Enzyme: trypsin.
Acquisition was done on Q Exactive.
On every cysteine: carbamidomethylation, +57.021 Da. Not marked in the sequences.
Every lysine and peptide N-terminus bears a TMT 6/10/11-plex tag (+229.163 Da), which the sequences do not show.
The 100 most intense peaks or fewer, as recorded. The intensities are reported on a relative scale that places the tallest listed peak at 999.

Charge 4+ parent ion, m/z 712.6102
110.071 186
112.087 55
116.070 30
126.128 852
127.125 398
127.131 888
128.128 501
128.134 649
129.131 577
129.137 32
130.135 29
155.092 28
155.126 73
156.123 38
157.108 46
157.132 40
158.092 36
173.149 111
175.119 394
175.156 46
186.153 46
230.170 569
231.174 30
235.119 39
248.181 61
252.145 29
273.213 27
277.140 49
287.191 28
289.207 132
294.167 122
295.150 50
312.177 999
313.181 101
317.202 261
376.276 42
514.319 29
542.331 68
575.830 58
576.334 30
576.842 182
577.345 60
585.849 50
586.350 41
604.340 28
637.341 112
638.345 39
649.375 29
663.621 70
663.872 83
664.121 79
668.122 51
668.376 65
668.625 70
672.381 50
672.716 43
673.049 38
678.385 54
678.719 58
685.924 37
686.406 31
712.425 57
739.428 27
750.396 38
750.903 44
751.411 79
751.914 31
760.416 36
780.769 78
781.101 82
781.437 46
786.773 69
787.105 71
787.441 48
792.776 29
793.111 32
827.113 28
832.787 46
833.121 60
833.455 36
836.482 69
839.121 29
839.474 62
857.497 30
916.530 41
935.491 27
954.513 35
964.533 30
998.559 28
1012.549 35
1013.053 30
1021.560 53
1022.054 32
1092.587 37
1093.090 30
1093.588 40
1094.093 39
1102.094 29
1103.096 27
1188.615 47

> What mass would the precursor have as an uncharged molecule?
Taking the proton mass 1.00728 off the m/z and then multiplying by 4 gives 2846.412 Da.

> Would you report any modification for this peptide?
Yes, namely phosphorylation on S7 and phosphorylation on S13.

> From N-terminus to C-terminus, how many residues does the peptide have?
Peptide length = 18 residues.

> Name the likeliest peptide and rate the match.
SPPSQKS[+79.9663]PHDSKS[+79.9663]PLDHR
Confidence: high, 90%
Competing matches: SPPSQKS[+79.9663]PHDS[+79.9663]KSPLDHR (very low, 5%)

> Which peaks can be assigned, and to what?
312.177	y2
127.131	reporter
126.128	reporter
128.134	reporter
129.131	reporter
230.170	whole tag
128.128	reporter
127.125	reporter
175.119	y1
317.202	b1
110.071	imm H
576.842	b7-H3PO4++
289.207	a1
294.167	y2-H2O
637.341	y5
313.181	y2 13C
751.411	b10-H3PO4++
542.331	b6++
577.345	b7-H3PO4++ 13C
575.830	y8-H3PO4++
112.087	imm R-NH3
295.150	y2-NH3
157.108	y1-H2O
750.903	y11-H3PO4++ 13C
638.345	y5 13C
235.119	internal PH
750.396	y11-H3PO4++
158.092	y1-NH3
129.137	reporter
751.914	b10-H3PO4++ 13C
231.174	whole tag 13C
576.334	y8-H3PO4++ 13C
130.135	reporter

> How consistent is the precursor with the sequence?
Error in ppm: +1.1 (calculated m/z 712.6094).

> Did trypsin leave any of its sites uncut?
The enzyme failed to cut after K6 and K12, giving a count of 2.

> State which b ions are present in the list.
b1 and b6.